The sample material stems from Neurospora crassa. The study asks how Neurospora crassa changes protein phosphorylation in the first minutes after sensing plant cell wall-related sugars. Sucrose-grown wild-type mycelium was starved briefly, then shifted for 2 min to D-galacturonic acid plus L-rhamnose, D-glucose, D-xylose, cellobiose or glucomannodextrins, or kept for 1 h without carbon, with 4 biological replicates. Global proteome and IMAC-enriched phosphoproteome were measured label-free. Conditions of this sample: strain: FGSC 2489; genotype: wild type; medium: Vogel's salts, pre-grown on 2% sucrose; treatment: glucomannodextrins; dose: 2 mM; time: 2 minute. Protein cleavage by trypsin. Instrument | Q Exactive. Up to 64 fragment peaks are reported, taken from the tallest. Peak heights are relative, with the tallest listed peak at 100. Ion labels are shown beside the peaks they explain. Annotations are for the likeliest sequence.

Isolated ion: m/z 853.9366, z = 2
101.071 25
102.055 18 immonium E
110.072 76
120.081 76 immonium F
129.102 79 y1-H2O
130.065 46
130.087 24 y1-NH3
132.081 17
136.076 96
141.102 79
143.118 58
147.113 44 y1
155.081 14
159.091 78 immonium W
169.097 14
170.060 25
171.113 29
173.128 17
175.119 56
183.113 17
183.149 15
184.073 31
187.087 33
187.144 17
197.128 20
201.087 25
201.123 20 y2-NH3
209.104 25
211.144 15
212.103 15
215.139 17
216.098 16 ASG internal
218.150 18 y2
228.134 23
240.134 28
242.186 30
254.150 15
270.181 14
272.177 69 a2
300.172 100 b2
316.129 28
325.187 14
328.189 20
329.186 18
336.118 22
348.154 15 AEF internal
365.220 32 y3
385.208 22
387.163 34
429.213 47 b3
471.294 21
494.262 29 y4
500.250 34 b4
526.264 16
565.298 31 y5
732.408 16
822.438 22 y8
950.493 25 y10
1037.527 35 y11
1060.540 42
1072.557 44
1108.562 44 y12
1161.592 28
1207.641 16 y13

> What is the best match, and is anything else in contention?
* LWEAVASGAGSLAEFAK	0.99

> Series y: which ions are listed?
y1, y2, y3, y4, y5, y8, y10, y11, y12 and y13.

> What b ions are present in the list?
b2, b3 and b4.

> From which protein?
L-allo-threonine aldolase (thr-5, Q7SGH8), residues 274 to 290.